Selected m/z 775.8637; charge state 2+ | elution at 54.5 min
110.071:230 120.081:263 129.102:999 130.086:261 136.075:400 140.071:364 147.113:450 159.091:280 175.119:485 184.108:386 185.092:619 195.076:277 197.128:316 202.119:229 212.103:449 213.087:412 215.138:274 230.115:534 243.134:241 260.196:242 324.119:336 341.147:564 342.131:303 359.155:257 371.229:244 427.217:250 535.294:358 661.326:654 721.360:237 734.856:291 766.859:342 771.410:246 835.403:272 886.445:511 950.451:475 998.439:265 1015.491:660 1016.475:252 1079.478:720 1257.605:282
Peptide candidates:
1. QTEIEDNWM[Oxidation]QLK (prob. 0.99)
Modified residues: oxidation on M9
Elemental formula: C66H103N17O24S
Precursor mass error: +3.0 ppm
Bond coverage: 9 of 11
Peak assignments:
110.071 230 unknown
120.081 263 unknown
129.102 999 y1-H2O
130.086 261 y1-NH3
136.075 400 unknown
140.071 364 unknown
147.113 450 y1
159.091 280 Imm-W
175.119 485 unknown
184.108 386 unknown
185.092 619 unknown
195.076 277 unknown
197.128 316 unknown
202.119 229 a2
212.103 449 b2-H2O
213.087 412 b2-NH3
215.138 274 int(EI-CO)
230.115 534 b2
243.134 241 int(EI)
260.196 242 y2
324.119 336 unknown
341.147 564 b3-H2O
342.131 303 b3-NH3
359.155 257 b3
371.229 244 y3-NH3
427.217 250 unknown
535.294 358 y4
661.326 654 unknown
721.360 237 y5
734.856 291 unknown
766.859 342 parent-H2O++
771.410 246 y6-CH4SO
835.403 272 y6
886.445 511 y7-CH4SO
950.451 475 y7
998.439 265 b8-H2O
1015.491 660 unknown
1016.475 252 unknown
1079.478 720 y8
1257.605 282 y10-CH4SO

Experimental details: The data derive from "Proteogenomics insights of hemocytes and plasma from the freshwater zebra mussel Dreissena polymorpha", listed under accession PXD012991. Derived from Dreissena polymorpha. Proteogenomic study of zebra mussel hemolymph combining RNA-seq-derived protein databases with shotgun proteomics to discover immune proteins in hemocytes and plasma. Four hemolymph-derived protein samples were analysed. The protein sample was treated with trypsin for digestion. Source instrument: Q Exactive.